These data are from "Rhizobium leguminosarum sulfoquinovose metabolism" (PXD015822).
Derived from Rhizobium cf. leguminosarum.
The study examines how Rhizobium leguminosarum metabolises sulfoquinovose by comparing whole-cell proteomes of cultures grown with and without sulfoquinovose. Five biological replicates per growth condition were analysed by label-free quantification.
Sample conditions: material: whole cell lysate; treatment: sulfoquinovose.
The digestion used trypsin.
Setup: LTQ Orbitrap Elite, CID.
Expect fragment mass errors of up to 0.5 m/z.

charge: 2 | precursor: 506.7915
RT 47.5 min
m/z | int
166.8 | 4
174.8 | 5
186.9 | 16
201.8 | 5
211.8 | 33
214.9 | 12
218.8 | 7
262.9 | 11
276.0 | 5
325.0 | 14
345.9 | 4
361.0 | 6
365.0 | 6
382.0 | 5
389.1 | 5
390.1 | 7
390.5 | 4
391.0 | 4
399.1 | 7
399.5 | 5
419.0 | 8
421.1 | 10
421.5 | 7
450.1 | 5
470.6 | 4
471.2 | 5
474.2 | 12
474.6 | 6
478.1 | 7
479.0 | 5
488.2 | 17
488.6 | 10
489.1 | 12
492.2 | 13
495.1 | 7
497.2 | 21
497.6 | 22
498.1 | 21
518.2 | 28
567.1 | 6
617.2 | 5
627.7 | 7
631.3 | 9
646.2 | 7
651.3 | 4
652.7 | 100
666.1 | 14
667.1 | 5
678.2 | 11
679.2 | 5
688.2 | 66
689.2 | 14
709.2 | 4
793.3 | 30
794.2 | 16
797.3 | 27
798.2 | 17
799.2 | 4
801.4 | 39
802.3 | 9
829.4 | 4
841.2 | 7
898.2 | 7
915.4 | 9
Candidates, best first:
1. PNIGIEITR, probability 0.99
Theoretical neutral mass: 1011.5713 Da
Precursor mass error: -2.8 ppm
Explained intensity: 35%
Bonds covered: 8 of 8
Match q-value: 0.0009
Neutral mass: 1011.568 Da
Stretches of unproven order: none
Peak labels: 174.8 -> y(1), 211.8 -> b(2), 276.0 -> y(2), 325.0 -> b(3), 365.0 -> b(4)-NH3, 382.0 -> b(4), 389.1 -> y(3), 478.1 -> b(5)-NH3, 495.1 -> b(5), 497.6 -> p-H2O^2, 518.2 -> y(4), 631.3 -> y(5), 688.2 -> y(6), 689.2 -> y(6)+i, 801.4 -> y(7), 802.3 -> y(7)+i, 915.4 -> y(8)